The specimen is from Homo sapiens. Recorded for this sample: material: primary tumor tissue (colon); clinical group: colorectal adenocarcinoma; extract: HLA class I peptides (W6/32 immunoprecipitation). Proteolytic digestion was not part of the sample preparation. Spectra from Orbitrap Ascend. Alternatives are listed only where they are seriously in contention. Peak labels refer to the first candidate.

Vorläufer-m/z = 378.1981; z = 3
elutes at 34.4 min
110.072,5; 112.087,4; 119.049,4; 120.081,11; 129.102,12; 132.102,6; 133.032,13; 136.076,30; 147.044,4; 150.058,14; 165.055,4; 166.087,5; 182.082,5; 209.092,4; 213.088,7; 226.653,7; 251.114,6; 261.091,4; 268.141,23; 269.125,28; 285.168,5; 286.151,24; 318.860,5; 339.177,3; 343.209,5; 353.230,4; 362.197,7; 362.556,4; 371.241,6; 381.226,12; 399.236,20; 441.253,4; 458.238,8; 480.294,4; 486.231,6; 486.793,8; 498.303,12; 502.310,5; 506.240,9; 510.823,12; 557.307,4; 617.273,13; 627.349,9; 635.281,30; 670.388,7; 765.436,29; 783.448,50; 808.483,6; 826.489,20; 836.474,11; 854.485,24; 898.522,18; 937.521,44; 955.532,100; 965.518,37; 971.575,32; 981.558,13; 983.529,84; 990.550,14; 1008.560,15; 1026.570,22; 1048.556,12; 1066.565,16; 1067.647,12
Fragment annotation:
mz,ion
112.087,imm(R-NH3)
150.058,y1
261.091,y2-H2O
268.141,b2-H2O
269.125,b2-NH3
286.151,b2
371.241,a3
381.226,b3-H2O
399.236,b3
480.294,b4-H2O
486.231,internal ERAE
498.303,b4
506.240,y4
617.273,y5-H2O
627.349,b5
635.281,y5
765.436,b6-H2O
783.448,b6
826.489,a7
836.474,b7-H2O
854.485,b7
955.532,a8
965.518,b8-H2O
983.529,b8
What it could be: {"ERIVERAEM": "99%"}
Elemental formula: C46H81N15O16S; Calculated monoisotopic mass: 1131.5706 Da; Mass error: +1.6 ppm; Protein: SWI/SNF-related matrix-associated actin-dependent regulator of chromatin subfamily A member 5 (SMARCA5, O60264); Location: 615-623; Organism: Homo sapiens; Order not shown by the fragments: E1-R2